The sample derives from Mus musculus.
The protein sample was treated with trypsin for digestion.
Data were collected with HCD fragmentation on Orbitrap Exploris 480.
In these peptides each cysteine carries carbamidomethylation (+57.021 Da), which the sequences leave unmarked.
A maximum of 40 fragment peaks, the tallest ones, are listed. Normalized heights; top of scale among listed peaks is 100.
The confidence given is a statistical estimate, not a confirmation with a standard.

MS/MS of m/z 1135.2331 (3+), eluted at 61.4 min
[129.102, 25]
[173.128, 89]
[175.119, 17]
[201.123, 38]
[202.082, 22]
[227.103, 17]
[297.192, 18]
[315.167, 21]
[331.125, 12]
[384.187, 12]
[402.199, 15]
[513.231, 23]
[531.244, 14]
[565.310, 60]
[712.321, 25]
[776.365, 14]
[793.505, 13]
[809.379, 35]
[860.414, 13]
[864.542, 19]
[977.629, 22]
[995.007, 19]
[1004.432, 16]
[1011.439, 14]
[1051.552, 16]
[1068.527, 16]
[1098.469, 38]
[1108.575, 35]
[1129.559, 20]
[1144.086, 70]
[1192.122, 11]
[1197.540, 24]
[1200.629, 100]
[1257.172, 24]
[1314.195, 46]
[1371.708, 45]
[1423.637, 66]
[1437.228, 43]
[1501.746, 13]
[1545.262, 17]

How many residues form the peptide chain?
The peptide is 30 residues long.

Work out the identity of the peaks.
a2 at 173.128, y1 at 175.119, b2 at 201.123, internal NS at 202.082, internal PE at 227.103, internal PAK at 297.192, b3 at 315.167, internal NSE at 331.125, b4-H2O at 384.187, b4 at 402.199, b5-H2O at 513.231, b5 at 531.244, y4 at 565.310, y12^2+ at 712.321, y13^2+ at 776.365, y6 at 809.379, y15^2+ at 860.414, y17^2+ at 995.007, b9 at 1004.432, y8 at 1011.439, y18^2+ at 1051.552, y28^3+ at 1068.527, y9 at 1098.469, y19^2+ at 1108.575, precursor-NH3^3+ at 1129.559, y20^2+ at 1144.086, y21-NH3^2+ at 1192.122, y10 at 1197.540, y21^2+ at 1200.629, y22^2+ at 1257.172, y23^2+ at 1314.195, y24^2+ at 1371.708, y12 at 1423.637, y25^2+ at 1437.228, y26^2+ at 1501.746, y27^2+ at 1545.262

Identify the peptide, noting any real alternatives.
1. SLNSEMDNILANLRLPAKPEVSSDEDVQYR [99%]